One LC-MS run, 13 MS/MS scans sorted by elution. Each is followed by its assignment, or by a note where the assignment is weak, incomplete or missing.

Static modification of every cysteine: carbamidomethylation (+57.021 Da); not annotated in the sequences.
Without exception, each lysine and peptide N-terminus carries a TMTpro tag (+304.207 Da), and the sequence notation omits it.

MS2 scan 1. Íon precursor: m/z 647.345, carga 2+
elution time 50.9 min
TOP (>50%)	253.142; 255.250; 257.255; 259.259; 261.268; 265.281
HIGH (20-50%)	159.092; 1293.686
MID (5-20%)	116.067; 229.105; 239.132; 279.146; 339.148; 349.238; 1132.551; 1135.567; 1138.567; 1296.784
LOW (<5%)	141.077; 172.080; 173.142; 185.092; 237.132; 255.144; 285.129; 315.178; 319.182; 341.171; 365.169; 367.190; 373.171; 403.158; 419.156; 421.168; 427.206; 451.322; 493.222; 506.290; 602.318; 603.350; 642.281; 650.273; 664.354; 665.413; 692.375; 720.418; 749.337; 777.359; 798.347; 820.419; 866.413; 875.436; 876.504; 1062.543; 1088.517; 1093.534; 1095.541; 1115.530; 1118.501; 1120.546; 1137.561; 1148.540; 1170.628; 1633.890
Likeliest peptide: NSWQTTPR [high]
PTMs: only the fixed ones
Annotation: immonium W = 159.092 | y2-NH3 = 255.144 | b2 = 506.290 | y5 = 602.318 | b3 = 692.375 | b4 = 820.419 | y7 = 875.436 | precursor = 1293.686

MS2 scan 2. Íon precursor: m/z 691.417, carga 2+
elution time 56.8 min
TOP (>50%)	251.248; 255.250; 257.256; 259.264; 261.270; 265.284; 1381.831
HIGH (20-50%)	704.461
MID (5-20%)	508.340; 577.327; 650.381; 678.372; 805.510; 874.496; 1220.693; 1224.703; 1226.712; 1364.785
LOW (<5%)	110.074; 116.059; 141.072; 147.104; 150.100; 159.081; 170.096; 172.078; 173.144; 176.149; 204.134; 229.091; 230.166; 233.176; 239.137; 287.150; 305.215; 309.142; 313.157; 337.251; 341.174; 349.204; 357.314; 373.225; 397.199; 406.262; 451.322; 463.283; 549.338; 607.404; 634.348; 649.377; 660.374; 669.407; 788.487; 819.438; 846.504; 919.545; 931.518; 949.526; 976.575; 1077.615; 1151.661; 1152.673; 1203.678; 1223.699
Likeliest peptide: TGNTPVGK [high]
PTMs: only the fixed ones
Annotation: cleaved tag = 305.215 | b1 = 406.262 | y1 = 451.322 | b2 = 463.283 | y2 = 508.340 | a3 = 549.338 | b3 = 577.327 | y3 = 607.404 | a4 = 650.381 | b4 = 678.372 | y4 = 704.461 | y5-NH3 = 788.487 | y5 = 805.510 | a6 = 846.504 | b6 = 874.496 | y6 = 919.545 | b7 = 931.518 | y7 = 976.575 | precursor = 1381.831

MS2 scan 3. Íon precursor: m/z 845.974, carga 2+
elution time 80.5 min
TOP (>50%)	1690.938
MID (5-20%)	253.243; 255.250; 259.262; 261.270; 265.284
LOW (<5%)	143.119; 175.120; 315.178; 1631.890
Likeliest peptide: GQAGTLAVGTEGGLR [low]
Annotation: y1 = 175.120 | precursor = 1690.938

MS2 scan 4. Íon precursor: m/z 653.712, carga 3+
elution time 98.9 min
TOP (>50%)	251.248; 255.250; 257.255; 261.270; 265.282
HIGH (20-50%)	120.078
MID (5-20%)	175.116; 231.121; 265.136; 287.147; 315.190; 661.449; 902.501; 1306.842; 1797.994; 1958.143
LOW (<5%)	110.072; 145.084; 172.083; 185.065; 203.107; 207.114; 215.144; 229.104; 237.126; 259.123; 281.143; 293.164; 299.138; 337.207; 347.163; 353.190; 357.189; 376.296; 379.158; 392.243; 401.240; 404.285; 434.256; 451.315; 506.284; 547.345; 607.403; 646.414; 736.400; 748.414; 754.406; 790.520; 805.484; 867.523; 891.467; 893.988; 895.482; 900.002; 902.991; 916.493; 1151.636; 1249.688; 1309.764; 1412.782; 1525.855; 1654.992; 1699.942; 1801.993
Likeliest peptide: ELNSFLESQKR [high]
PTMs: only the fixed ones
Annotation: immonium F = 120.078 | y1 = 175.116 | b1 = 434.256 | b2 = 547.345 | b4 = 748.414 | y4-NH3 = 805.484 | b5 = 895.482 | y9 = 1412.782 | y10 = 1525.855

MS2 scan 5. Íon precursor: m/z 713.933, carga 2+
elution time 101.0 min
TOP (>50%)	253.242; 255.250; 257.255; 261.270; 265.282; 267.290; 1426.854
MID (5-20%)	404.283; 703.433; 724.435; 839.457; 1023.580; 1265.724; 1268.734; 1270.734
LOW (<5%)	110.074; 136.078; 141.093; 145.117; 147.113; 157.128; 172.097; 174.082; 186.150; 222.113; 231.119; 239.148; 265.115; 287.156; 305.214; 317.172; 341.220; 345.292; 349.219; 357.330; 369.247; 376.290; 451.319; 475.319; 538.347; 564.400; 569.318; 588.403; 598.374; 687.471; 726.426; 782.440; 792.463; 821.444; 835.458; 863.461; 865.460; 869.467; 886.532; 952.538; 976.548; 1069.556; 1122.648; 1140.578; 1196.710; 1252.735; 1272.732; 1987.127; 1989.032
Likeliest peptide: VALDCIK [high]
PTMs: only the fixed ones
Annotation: cleaved tag = 305.214 | a1 = 376.290 | b1 = 404.283 | y1 = 451.319 | b2 = 475.319 | y2 = 564.400 | b3 = 588.403 | b4 = 703.433 | y3 = 724.435 | y4-H2O = 821.444 | y4 = 839.457 | b5 = 863.461 | y5 = 952.538 | b6 = 976.548 | y6 = 1023.580 | precursor = 1426.854

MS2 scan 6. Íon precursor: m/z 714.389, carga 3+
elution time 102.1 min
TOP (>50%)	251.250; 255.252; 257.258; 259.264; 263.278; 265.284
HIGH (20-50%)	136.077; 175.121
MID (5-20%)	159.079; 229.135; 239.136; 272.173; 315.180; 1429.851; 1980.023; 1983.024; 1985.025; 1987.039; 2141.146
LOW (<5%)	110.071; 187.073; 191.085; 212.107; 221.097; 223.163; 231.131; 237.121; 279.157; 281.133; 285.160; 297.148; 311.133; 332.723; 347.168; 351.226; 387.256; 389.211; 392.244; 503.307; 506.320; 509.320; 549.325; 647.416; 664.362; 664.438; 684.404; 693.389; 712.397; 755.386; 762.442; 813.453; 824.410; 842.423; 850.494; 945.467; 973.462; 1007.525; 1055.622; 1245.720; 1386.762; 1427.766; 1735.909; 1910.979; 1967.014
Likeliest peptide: TYGESMLYLDGKR [high]
PTMs: only the fixed ones
Annotation: immonium Y = 136.077 | y1 = 175.121 | y3 2+ = 332.723 | y3-NH3 = 647.416 | y3 = 664.438 | b4 = 755.386 | y4-NH3 = 762.442 | b5-H2O = 824.410 | b5 = 842.423 | a6 = 945.467 | b6 = 973.462 | y6 = 1055.622 | y9 = 1386.762 | y12 = 1735.909 | b12 = 1967.014 | precursor = 2141.146

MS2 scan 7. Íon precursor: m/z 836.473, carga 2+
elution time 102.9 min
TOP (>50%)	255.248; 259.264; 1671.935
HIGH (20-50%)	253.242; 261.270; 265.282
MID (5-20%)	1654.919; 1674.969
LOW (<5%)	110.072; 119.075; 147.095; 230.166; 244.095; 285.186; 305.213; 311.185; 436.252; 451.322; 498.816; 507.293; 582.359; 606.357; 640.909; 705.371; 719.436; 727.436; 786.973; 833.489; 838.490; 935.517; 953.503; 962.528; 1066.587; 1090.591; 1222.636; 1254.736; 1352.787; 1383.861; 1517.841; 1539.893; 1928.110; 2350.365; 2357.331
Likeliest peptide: MAVLNEQMK [high]
PTMs: only the fixed ones | Taxon: Cricetulus griseus
Annotation: cleaved tag = 305.213 | b1 = 436.252 | y1 = 451.322 | b2 = 507.293 | y2 = 582.359 | b3 = 606.357 | b4 = 719.436 | b5 = 833.489 | y5 = 953.503 | b6 = 962.528 | y6 = 1066.587 | b7 = 1090.591 | precursor = 1671.935

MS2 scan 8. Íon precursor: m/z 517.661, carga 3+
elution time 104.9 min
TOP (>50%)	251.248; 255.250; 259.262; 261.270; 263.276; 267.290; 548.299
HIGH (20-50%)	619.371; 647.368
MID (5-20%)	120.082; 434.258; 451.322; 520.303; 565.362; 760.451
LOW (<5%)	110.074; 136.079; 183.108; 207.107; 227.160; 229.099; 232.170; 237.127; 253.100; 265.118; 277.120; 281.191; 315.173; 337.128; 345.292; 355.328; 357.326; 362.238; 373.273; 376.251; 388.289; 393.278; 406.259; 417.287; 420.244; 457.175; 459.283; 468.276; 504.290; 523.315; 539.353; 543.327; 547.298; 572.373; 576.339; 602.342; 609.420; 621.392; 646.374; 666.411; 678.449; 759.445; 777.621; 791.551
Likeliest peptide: ENVILINK [very high]
PTMs: only the fixed ones
Annotation: a1 = 406.259 | b1 = 434.258 | y1 = 451.322 | a2 = 520.303 | b2 = 548.299 | y2 = 565.362 | a3 = 619.371 | b3 = 647.368 | y3 = 678.449 | b4 = 760.451

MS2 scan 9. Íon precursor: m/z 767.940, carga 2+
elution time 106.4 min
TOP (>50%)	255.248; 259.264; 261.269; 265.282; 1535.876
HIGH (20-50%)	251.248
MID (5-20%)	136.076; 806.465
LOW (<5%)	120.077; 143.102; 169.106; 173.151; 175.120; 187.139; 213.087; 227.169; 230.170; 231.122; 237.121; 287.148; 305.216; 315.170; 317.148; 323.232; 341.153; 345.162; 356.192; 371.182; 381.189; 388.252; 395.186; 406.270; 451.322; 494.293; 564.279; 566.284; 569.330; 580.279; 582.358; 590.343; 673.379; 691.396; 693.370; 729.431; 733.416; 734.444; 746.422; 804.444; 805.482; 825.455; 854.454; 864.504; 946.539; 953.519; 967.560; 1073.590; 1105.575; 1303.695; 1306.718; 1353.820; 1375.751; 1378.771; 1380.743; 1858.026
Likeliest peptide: TSAELFMK [high]
PTMs: only the fixed ones
Annotation: cleaved tag = 305.216 | b1 = 406.270 | y1 = 451.322 | y2 = 582.358 | b4 = 693.370 | y3 = 729.431 | b5 = 806.465 | b6 = 953.519

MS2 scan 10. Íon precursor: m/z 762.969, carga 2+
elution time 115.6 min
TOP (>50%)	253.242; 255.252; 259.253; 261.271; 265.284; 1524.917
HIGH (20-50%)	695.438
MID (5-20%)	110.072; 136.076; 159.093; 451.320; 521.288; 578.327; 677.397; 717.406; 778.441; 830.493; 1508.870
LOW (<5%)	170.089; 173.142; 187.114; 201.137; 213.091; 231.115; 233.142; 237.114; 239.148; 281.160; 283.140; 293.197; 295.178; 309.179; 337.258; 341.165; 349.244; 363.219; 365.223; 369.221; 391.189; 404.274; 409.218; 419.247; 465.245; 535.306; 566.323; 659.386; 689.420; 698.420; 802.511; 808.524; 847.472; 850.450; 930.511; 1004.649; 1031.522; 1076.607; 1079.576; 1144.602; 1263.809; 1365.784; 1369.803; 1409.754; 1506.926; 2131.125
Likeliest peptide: TDPVIPFK [high]
PTMs: only the fixed ones
Annotation: y1 = 451.320 | b2 = 521.288 | y3 = 695.438 | b4 = 717.406 | y4 = 808.524 | b5 = 830.493 | y6 = 1004.649 | precursor = 1524.917

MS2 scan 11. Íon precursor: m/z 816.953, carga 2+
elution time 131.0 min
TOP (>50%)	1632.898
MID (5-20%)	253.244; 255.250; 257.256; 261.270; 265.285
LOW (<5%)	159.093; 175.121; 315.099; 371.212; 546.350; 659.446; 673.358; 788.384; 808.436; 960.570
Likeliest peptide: LQLWDIAGQER [high]
PTMs: only the fixed ones
Annotation: immonium W = 159.093 | y1 = 175.121 | b2 = 546.350 | b3 = 659.446 | y6 = 673.358 | y7 = 788.384 | precursor-NH3 2+ = 808.436 | precursor = 1632.898

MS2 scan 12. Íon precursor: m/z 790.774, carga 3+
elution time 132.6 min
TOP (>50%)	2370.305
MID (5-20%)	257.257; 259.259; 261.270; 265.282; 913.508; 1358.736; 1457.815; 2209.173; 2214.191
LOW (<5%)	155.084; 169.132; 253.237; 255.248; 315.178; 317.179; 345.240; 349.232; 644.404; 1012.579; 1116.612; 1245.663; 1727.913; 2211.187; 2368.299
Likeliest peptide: WRPVASDEIVPGDIVSIGR [high]
PTMs: only the fixed ones
Annotation: y6 = 644.404 | y9 = 913.508 | y10 = 1012.579 | b7 = 1116.612 | b8 = 1245.663 | b9 = 1358.736 | b10 = 1457.815 | precursor = 2370.305

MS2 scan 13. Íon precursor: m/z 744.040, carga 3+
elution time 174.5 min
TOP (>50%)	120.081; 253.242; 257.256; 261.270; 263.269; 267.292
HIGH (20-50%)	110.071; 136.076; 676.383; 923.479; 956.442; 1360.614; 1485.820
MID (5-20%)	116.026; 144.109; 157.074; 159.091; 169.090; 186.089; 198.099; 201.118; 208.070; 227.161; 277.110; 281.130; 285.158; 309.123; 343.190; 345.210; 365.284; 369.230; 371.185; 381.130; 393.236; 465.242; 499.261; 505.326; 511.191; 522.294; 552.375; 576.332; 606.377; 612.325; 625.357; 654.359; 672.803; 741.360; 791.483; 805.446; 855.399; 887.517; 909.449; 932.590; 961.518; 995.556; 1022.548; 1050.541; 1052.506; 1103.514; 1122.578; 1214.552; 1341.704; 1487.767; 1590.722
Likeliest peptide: CFENTFQELIAAANGQL [high]
PTMs: only the fixed ones | Taxon: Cricetulus griseus
Annotation: immonium F = 120.081 | b1 = 465.242 | b2 = 612.325 | b3 = 741.360 | b4 = 855.399 | b5 = 956.442 | b6 = 1103.514 | b7-NH3 = 1214.552 | b8 = 1360.614

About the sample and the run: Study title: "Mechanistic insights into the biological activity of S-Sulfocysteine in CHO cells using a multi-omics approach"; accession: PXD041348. The sample was obtained from Cricetulus griseus. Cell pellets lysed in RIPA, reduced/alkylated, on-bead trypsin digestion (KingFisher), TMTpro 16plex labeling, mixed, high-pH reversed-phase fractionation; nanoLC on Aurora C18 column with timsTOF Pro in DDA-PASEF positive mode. Conditions of this sample: run type: fraction series; strain: CHO-K1 GS; material: cells; extract: tryptic peptides, high pH reversed-phase fraction; fraction: fraction 3. The digesting enzyme was trypsin. Mass spectrometer: timsTOF Pro.